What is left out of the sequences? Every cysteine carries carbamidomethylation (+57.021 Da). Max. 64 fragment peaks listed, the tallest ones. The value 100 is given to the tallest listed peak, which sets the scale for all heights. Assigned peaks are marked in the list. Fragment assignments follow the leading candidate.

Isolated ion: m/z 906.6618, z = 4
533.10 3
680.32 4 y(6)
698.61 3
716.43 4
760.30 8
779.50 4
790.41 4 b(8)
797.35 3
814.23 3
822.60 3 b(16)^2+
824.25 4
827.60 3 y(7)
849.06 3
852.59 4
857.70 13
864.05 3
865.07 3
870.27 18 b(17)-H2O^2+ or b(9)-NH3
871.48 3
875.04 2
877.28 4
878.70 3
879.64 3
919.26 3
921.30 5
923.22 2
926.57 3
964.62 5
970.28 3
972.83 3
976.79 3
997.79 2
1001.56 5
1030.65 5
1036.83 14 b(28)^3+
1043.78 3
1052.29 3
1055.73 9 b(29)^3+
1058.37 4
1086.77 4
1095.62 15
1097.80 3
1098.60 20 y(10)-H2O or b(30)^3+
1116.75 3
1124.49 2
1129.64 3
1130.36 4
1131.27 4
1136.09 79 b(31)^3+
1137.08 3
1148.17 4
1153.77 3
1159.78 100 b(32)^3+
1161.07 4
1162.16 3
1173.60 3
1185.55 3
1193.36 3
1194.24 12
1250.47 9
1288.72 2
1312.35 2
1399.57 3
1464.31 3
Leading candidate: SVAKDSTTPNELSKNANNENYDDDSSFYGKLAE
Match confidence: very strong
Also possible: none
PTMs: none; Molecular formula: C152H231N41O62; Theoretical neutral mass: 3622.6183 Da; Precursor mass error: -0.1 ppm; Intensity explained: 54%; Protein match: Protein transport protein sec31 (sec31, O13637); Species: Schizosaccharomyces pombe; Observed mass: 3622.618 Da

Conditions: Derived from Schizosaccharomyces pombe OY26. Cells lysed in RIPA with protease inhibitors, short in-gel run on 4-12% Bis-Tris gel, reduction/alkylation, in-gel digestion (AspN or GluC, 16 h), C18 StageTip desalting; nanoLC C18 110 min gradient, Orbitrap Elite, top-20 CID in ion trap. Digest: Glu-C. How were the spectra acquired? On LTQ Orbitrap Elite, using CID. Fragment m/z values are accurate only to about 0.5.